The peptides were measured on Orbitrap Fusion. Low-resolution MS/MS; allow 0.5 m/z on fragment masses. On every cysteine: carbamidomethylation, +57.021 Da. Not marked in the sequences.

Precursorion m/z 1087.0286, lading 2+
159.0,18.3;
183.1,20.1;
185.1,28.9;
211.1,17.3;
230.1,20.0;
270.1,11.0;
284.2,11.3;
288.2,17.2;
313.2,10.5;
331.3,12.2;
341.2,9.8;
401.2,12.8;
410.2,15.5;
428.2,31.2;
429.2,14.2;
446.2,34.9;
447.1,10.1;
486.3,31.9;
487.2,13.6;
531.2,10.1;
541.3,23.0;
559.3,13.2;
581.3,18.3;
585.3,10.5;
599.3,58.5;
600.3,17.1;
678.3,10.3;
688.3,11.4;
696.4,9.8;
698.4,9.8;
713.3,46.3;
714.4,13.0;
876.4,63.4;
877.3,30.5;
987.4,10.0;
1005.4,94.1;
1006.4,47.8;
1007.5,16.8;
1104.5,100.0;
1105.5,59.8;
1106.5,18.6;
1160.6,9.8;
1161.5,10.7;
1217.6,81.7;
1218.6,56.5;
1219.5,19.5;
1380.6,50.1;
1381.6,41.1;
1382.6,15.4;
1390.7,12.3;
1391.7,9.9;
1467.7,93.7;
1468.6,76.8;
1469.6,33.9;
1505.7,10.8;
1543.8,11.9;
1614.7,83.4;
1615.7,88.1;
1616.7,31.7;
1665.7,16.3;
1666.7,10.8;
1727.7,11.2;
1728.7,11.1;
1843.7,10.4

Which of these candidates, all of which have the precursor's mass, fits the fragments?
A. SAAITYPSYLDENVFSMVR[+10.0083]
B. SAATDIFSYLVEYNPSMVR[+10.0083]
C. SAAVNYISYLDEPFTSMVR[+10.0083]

Answer: B (SAATDIFSYLVEYNPSMVR[+10.0083]).

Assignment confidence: 0.99
Assigned peaks:
* 159.0 = b2
* 185.1 = y1
* 230.1 = b3
* 284.2 = y2
* 313.2 = b4-H2O
* 331.3 = b4
* 428.2 = b5-H2O
* 446.2 = b5
* 447.1 = b5 iso1
* 531.2 = a6
* 541.3 = b6-H2O
* 559.3 = b6
* 581.3 = y5-H2O
* 599.3 = y5
* 600.3 = y5 iso1
* 678.3 = a7
* 688.3 = b7-H2O
* 713.3 = y6
* 714.4 = y6 iso1
* 876.4 = y7
* 877.3 = y7 iso1
* 987.4 = y8-H2O
* 1005.4 = y8
* 1006.4 = y8 iso1
* 1104.5 = y9
* 1105.5 = y9 iso1
* 1217.6 = y10
* 1218.6 = y10 iso1
* 1380.6 = y11
* 1381.6 = y11 iso1
* 1467.7 = y12
* 1468.6 = y12 iso1
* 1614.7 = y13
* 1615.7 = y13 iso1
* 1727.7 = y14
* 1728.7 = y14 iso1